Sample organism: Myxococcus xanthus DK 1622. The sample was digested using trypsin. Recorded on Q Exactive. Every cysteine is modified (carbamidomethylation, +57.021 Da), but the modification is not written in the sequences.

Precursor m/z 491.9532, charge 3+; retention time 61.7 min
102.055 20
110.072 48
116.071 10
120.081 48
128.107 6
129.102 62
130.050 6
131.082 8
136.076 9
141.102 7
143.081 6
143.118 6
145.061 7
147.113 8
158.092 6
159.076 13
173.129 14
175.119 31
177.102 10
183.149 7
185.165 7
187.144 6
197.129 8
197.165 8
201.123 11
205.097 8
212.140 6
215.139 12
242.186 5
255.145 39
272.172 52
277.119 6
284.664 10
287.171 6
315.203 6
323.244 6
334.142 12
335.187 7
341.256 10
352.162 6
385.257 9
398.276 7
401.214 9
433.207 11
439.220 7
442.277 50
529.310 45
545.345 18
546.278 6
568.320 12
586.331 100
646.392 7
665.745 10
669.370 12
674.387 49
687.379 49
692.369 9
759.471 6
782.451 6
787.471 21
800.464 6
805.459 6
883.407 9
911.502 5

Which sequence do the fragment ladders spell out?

Precursor: m/z 491.9532; charge: 3+; neutral mass: 1472.838 Da.

The y ladder begins at 19.018 (water plus a proton) and is read from the C-terminus:
y1 175.119: +156.101 = R
y2 272.172: +97.053 = P
y3 385.257: +113.085 = L/I
y4 442.277: +57.020 = G
y5 529.310: +87.033 = S
y6 586.331: +57.021 = G
y7 687.379: +101.048 = T
y8 800.464: +113.085 = L/I
How far from the last y ion to MH+? 673.38 = a gap (residues unknown)

b ladder, starting at 1.007 for a proton, read from the N-terminus:
b2 242.186: +241.179 = a gap consistent with K + L/I
b3 341.256: +99.070 = V
b4 398.276: +57.020 = G
b5 545.345: +147.069 = F
b6 674.387: +129.042 = E
b7 787.471: +113.084 = L/I

Result: (241.179 Da)VGFELTGSGLPR, incomplete where a mass is shown. Leu and Ile weigh the same, so both are written L.

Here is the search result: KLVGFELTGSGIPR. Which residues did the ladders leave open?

Gap 241.179 -> KL (241.179)
Its calculated mass is 1472.835 Da, and the precursor gives 1472.838.

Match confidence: 99%
Ion assignments:
- 102.06: imm E
- 120.08: imm F
- 131.08: int. TG-CO
- 145.06: int. GS
- 158.09: y(1)-NH3
- 159.08: int. TG
- 175.12: y(1)
- 177.10: int. GF-CO
- 187.14: int. LT-CO
- 197.13: int. LT-H2O
- 205.10: int. GF
- 215.14: int. LT
- 242.19: b(2)
- 255.15: y(2)-NH3
- 272.17: y(2)
- 277.12: int. FE
- 284.66: y(6)-H2O^2+
- 323.24: b(3)-H2O
- 334.14: int. GFE
- 335.19: y(7)-H2O^2+
- 341.26: b(3)
- 385.26: y(3)
- 398.28: b(4)
- 433.21: int. VGFE
- 442.28: y(4)
- 529.31: y(5)
- 545.35: b(5)
- 568.32: y(6)-H2O
- 586.33: y(6)
- 646.39: a(6)
- 669.37: y(7)-H2O
- 674.39: b(6)
- 687.38: y(7)
- 759.47: a(7)
- 782.45: y(8)-H2O
- 787.47: b(7)
- 800.46: y(8)
- 911.50: y(9)-H2O